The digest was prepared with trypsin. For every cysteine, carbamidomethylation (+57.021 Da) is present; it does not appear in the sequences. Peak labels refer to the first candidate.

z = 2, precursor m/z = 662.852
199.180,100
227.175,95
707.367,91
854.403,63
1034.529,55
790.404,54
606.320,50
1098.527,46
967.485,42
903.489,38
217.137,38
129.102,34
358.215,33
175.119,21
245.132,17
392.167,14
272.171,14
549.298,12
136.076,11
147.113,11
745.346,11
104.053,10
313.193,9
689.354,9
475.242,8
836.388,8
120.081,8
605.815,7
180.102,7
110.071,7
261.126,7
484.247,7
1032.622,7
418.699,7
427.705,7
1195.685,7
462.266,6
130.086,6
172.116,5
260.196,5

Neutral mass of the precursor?
1323.689 Da, obtained as 2 × (m/z − 1.00728).

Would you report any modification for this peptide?
Yes. The peptide carries the following: oxidation on M5.

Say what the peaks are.
175.119	y1
462.266	y4
549.298	y5
606.320	y6
707.367	y7
854.403	y8
427.705	y8++
967.485	y9
484.247	y9++
1098.527	y10
227.175	b2
358.215	b3
689.354	y7-H2O
790.404	y8-CH4SO
836.388	y8-H2O
418.699	y8-H2O++
903.489	y9-CH4SO
475.242	y9-H2O++
1034.529	y10-CH4SO
199.180	a2
217.137	IM-CO internal
245.132	IM internal
261.126	LM[+15.9949] internal
392.167	MLM[+15.9949] internal
104.053	imm(M)

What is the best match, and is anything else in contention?
LIMLM[+15.9949]TGSSSIR [almost certain, 99%]

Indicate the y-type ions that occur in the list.
y1, y4, y5, y6, y7, y8, y9 and y10.

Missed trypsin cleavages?
None.